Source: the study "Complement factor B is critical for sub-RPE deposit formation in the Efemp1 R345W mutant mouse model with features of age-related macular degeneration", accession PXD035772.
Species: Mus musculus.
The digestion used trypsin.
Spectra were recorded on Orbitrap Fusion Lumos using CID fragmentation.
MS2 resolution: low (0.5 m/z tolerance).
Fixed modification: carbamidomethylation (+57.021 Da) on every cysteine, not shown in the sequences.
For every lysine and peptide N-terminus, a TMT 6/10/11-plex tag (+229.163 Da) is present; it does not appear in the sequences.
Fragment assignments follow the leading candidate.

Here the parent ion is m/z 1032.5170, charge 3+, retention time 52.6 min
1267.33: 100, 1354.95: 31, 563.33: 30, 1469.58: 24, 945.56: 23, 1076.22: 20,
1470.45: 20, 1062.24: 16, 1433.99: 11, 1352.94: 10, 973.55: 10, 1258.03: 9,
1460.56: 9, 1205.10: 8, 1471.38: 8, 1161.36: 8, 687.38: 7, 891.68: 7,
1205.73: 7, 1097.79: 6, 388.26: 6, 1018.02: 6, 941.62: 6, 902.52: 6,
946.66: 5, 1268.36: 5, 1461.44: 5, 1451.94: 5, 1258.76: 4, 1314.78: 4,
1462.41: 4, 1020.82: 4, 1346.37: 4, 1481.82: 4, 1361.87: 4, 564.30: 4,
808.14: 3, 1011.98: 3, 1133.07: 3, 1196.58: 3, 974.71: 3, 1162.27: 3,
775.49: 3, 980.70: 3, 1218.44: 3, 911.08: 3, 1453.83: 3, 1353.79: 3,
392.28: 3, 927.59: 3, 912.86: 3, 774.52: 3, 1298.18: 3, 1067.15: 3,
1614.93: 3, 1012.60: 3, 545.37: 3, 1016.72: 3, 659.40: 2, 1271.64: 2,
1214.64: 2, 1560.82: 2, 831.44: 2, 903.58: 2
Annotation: none made
Possible sequences: no reliable match